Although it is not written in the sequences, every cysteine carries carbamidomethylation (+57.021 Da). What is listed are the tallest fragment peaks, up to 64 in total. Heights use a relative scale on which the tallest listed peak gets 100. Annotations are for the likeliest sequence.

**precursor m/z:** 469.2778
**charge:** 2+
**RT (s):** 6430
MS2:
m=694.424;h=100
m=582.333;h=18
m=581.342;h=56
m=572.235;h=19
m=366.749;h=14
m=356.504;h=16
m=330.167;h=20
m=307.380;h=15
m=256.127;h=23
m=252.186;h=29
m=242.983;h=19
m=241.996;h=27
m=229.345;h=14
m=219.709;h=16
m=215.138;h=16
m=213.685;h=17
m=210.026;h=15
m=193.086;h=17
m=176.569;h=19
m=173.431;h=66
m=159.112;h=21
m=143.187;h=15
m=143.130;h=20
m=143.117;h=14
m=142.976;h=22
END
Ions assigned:
  252.186 y2
  330.167 int(LDT)
  581.342 y5
  694.424 y6
Candidates:
1) SGVLDTLTK[Label:2H(4)], 70%
Observed mass: 936.541 Da

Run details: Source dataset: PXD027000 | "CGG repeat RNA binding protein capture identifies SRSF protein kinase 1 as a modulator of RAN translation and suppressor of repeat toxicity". Taxonomy: Homo sapiens. The proteins underwent trypsin digestion. Instrument used: Orbitrap Fusion. Fragmentation used: HCD.